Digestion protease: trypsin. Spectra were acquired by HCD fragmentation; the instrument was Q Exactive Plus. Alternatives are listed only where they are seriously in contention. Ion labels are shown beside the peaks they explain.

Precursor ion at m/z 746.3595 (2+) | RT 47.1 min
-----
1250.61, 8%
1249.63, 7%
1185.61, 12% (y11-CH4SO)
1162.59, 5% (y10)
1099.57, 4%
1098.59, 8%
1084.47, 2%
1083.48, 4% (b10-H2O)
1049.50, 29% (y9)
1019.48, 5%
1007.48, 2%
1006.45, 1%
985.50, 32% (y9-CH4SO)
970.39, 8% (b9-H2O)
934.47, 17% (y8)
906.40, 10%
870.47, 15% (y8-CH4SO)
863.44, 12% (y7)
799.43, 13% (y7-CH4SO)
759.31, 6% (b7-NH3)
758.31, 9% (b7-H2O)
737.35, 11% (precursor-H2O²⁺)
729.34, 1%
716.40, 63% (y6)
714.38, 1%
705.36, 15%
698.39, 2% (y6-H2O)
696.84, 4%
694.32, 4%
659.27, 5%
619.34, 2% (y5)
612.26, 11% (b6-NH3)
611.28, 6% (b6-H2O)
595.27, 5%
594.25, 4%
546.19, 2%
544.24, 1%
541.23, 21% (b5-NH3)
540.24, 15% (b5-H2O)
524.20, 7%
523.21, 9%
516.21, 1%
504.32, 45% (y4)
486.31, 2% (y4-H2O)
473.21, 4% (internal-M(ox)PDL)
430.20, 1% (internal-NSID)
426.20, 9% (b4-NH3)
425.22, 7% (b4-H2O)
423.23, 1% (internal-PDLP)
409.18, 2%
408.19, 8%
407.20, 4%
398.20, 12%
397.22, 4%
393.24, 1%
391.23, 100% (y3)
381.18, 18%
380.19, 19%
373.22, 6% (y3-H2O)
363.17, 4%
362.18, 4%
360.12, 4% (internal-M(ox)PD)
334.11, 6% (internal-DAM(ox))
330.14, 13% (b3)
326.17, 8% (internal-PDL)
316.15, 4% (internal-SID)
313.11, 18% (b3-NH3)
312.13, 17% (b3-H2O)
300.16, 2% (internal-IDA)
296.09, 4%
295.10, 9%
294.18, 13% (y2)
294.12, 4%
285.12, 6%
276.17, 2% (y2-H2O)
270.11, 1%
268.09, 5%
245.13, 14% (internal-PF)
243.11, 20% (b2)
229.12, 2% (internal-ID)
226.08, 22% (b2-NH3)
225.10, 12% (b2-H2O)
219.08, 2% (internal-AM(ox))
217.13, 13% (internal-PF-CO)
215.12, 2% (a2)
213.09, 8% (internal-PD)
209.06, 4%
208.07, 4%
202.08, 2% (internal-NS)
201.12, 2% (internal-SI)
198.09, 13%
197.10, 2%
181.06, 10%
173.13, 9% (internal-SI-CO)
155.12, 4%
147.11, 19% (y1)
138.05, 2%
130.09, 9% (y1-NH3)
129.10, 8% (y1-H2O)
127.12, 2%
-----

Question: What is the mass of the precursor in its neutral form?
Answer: That works out to 1490.704 Da: (m/z − 1.00728) × 2.

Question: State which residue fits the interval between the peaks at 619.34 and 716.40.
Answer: A difference of 97.06 is observed; it matches proline (P), residue mass 97.05.

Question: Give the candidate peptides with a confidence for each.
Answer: QNSIDAM(ox)PDLPFK - 0.99

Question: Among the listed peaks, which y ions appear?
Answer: y1, y2, y3, y4, y5, y6, y7, y8, y9 and y10.

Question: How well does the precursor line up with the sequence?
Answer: The deviation from the calculated m/z of 746.3610 is -2.1 ppm.